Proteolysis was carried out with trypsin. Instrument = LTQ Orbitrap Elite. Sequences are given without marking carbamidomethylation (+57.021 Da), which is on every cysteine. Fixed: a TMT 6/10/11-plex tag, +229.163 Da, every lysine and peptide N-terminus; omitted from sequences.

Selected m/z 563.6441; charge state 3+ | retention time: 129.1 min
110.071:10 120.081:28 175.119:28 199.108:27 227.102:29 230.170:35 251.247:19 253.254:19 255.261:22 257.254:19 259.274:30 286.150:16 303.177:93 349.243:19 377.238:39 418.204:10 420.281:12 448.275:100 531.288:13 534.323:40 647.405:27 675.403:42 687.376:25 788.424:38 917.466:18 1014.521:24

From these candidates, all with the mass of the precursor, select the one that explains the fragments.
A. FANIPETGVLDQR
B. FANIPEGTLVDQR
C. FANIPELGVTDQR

A fits best. b and y ions matched: 11 for A, 9 for B and 9 for C.

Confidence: 0.99
Marked peaks:
- b2, 448.275
- y2, 303.177
- b4, 675.403
- a3, 534.323
- b1, 377.238
- y7, 788.424
- tag ion, 230.170
- int(PE), 227.102
- y1, 175.119
- F immonium, 120.081
- a4, 647.405
- int(PE-CO), 199.108
- y6, 687.376
- y9, 1014.521
- a1, 349.243
- y8, 917.466
- y2-NH3, 286.150
- y4, 531.288
- a2, 420.281
- y3, 418.204